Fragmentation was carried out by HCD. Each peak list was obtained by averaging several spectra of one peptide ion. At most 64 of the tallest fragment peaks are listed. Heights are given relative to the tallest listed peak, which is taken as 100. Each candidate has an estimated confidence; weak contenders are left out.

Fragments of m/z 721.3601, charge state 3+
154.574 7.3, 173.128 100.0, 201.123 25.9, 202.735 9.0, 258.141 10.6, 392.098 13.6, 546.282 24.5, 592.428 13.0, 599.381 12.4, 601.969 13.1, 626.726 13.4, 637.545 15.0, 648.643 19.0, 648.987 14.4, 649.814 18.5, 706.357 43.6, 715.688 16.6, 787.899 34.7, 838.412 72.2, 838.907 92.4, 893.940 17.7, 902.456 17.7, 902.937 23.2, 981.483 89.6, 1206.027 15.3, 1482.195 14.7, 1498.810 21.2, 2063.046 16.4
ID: SLGTQTYIC[+57.0215]NVNHKPSNTK 90%
Modified residues: carbamidomethylation on C9
Theoretical neutral mass: 2161.0586 Da
Bonds covered: 8 of 18
Explained peaks: 173.128 a2; 838.907 y14++ 13C; 981.483 y17++; 838.412 y14++; 706.357 y12++; 787.899 y13++; 201.123 b2; 546.282 y5; 649.814 y11++; 902.456 y15++; 893.940 y15-NH3++; 715.688 precursor-NH3+++; 258.141 b3